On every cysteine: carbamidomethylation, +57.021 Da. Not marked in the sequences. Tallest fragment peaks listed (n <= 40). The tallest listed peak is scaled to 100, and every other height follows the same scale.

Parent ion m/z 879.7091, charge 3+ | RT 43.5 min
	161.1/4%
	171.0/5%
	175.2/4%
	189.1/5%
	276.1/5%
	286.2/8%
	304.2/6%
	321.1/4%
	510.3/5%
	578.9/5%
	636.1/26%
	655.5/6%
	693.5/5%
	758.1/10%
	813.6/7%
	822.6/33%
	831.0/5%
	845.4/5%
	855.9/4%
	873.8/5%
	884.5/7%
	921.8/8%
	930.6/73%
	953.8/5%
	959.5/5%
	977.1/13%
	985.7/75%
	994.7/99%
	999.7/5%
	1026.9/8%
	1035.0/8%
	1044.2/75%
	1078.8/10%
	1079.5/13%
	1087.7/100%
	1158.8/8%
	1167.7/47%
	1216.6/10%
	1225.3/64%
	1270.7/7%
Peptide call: STDCSVQTDEEDNGEWEQPVRR (firm)
Modifications: only the fixed ones
Molecular formula: C105H161N33O45S
Calculated monoisotopic mass: 2636.1045 Da
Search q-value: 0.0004
Protein's organism: Pogona vitticeps
Order not fixed by the main ion series: S1-T2, T8-D9, G14-E17, Q18-R21
Peaks accounted for: 1087.7 -> y18++, 994.7 -> y16++, 985.7 -> y16-H2O++, 1044.2 -> y17++, 930.6 -> y15++, 1225.3 -> y20++, 1167.7 -> y19++, 822.6 -> y13++, 636.1 -> y10++, 1078.8 -> y18-H2O++, 758.1 -> y12++, 921.8 -> y15-H2O++ or y15-NH3++, 1158.8 -> y19-H2O++, 286.2 -> b3-H2O, 1035.0 -> y17-H2O++, 1270.7 -> y10, 813.6 -> y13-H2O++, 304.2 -> b3, 655.5 -> y5, 693.5 -> y11++, 578.9 -> y9++, 189.1 -> b2, 873.8 -> prec-H2O+++, 510.3 -> y4-NH3, 175.2 -> y1, 161.1 -> a2

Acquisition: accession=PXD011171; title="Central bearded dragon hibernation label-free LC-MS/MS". Sample organism: Pogona vitticeps. Protein cleavage by trypsin. Instrument used: Orbitrap Fusion Lumos. The fragment scans are low resolution (about ±0.5 m/z).